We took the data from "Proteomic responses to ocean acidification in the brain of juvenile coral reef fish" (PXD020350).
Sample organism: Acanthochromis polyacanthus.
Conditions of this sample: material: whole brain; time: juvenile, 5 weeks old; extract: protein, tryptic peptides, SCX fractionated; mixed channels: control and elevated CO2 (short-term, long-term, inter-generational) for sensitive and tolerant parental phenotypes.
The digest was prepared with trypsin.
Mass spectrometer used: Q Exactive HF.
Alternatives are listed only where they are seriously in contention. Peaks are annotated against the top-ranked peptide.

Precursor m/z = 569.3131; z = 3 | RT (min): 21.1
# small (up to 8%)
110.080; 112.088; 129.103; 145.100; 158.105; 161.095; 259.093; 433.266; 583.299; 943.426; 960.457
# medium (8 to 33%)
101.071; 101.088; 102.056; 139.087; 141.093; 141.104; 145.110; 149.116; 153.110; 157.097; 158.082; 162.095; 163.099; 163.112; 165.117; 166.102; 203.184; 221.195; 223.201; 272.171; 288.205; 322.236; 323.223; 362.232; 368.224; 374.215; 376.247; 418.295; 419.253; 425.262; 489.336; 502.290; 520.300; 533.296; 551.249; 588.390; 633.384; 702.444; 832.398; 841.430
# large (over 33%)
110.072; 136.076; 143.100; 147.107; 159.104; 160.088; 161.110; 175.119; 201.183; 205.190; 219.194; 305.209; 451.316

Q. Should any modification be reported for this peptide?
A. Modified: yes (an iTRAQ 8-plex tag on the N-terminus).

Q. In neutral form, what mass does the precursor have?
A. That works out to 1704.917 Da: (m/z − 1.00728) × 3.

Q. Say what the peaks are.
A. y(1) +R = 175.119 | y(2) +L = 288.205 | y(3) +H = 425.262 | y(6) +YED = 832.398 | y(7) +Q = 960.457 | b(1) +(itraq8)-G = 362.232 | b(2) +G = 419.253 | b(3) +T = 520.300 | b(4) +L = 633.384 | y(7)-NH3 = 943.426 | b(3)-H2O = 502.290 | Q immonium = 101.071 | E immonium = 102.056 | H immonium = 110.072 | R-NH3 immonium = 112.088 | Y immonium = 136.076

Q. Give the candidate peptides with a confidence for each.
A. (itraq8)-GGTLIQYEDHLR (highly likely, 90%)